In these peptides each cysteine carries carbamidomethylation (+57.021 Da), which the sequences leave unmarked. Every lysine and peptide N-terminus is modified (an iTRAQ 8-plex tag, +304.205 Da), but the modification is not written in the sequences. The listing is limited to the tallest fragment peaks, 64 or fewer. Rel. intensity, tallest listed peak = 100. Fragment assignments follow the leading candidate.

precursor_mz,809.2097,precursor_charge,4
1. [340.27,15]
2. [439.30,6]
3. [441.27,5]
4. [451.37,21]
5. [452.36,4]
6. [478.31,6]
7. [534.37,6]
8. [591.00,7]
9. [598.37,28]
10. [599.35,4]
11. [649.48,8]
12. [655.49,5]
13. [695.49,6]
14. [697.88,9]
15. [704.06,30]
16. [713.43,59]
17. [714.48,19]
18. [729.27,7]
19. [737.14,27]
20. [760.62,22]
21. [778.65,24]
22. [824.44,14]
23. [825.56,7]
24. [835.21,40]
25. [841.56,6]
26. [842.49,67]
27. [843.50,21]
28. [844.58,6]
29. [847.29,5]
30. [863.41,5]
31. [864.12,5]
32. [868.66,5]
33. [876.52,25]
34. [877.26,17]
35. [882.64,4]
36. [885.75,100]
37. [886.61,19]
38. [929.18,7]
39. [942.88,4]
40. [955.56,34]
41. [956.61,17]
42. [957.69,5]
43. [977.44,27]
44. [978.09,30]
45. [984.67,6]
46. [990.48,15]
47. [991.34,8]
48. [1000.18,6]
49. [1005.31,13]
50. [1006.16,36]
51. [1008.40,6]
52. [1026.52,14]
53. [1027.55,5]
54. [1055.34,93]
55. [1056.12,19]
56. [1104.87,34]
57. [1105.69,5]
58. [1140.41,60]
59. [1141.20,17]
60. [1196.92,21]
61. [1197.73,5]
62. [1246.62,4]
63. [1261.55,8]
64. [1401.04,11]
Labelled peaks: 451.37: y1; 598.37: y2; 713.43: y3; 842.49: y4; 955.56: y5; 478.31: y5(2+); 1026.52: y6; 591.00: b5(2+); 655.49: b6(2+); 778.65: b8(2+); 835.21: b9(2+); 885.75: b10(2+); 990.48: b12(2+); 1055.34: b13(2+); 1104.87: b14(2+); 1140.41: b15(2+); 1196.92: b16(2+); 1261.55: b17(2+); 695.49: y3-H2O; 824.44: y4-H2O; 876.52: b10-H2O(2+); 452.36: y1 M+1; 599.35: y2 M+1; 714.48: y3 M+1; 825.56: y4-H2O M+1; 843.50: y4 M+1; 956.61: y5 M+1
Ranking:
1. VSQKEEFVLTPIEVAIEDM[Oxidation]K (99%)
Modified residues: oxidation on M19
Chemical formula: C124[13C]21H241N32[15N]3O44S
Explained intensity: 64%
Bonds covered: 13 of 19
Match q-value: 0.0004
Order not fixed by the main ion series: V1-E5, F7-V8, P11-I12

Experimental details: Organism(s): Rattus rattus. The sample: material: INS-1E insulinoma cells; strain: INS-1E. The enzyme used for digestion was trypsin. Acquisition: CID on LTQ Orbitrap Velos. Fragment masses are of low resolution, good to about 0.5 m/z.